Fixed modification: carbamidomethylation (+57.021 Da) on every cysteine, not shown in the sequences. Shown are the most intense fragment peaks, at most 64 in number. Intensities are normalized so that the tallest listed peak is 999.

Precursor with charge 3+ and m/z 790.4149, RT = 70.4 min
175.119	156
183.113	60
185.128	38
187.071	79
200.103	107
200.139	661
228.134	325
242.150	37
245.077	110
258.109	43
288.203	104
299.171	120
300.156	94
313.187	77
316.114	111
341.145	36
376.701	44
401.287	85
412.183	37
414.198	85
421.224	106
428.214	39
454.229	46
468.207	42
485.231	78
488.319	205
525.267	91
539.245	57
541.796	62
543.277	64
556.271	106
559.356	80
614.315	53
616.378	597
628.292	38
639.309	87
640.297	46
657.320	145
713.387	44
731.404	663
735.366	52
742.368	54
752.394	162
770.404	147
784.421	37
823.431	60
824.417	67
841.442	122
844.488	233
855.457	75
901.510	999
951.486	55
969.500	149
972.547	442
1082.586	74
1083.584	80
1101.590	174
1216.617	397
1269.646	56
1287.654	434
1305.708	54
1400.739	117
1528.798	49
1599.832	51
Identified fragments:
- y9, 901.510
- y7, 731.404
- a2, 200.139
- y6, 616.378
- y10, 972.547
- y13, 1287.654
- y12, 1216.617
- b2, 228.134
- y8, 844.488
- y4, 488.319
- y11, 1101.590
- b8-H2O, 752.394
- y1, 175.119
- b10, 969.500
- b8, 770.404
- b7, 657.320
- b9, 841.442
- b3, 299.171
- y14, 1400.739
- ADE internal, 316.114
- DE internal, 245.077
- AQ internal, 200.103
- b6, 556.271
- y2, 288.203
- IAD internal, 300.156
- b7-H2O, 639.309
- y3, 401.287
- b4, 414.198
- y5, 559.356
- y11-H2O, 1083.584
- AD internal, 187.071
- b5, 485.231
- LAQ internal, 313.187
- b11, 1082.586
- b9-NH3, 824.417
- b9-H2O, 823.431
- b6-NH3, 539.245
- y13-H2O, 1269.646
- b10-H2O, 951.486
- y16, 1599.832
- y15, 1528.798
- b7-NH3, 640.297
- y7-H2O, 713.387
- ADA internal, 258.109
- b5-NH3, 468.207
- QIAD internal, 428.214
- IA internal, 185.128
- QI internal, 242.150
Rank 1: NIADAATLAQIADEAGLDGASLLR
Confidence: 0.99
Next best: none close
Modified residues: none | Calculated mass: 2368.2234 Da | Precursor error: -0.2 ppm | Matched intensity: 90% | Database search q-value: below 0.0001 | Measured neutral mass: 2368.223 Da

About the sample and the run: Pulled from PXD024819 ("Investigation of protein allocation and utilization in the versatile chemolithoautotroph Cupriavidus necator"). The sample was taken from Cupriavidus necator H16. Sample details: strain: H16 (DSM 428); genome: GCA_000009285.2; material: whole cells; setting: chemostat steady state; medium: minimal medium, ammonium limitation (fructose carbon source); dilution rate: 0.20 per hour. Peptides were produced with trypsin as the protease. Data were collected with HCD fragmentation on Q Exactive HF.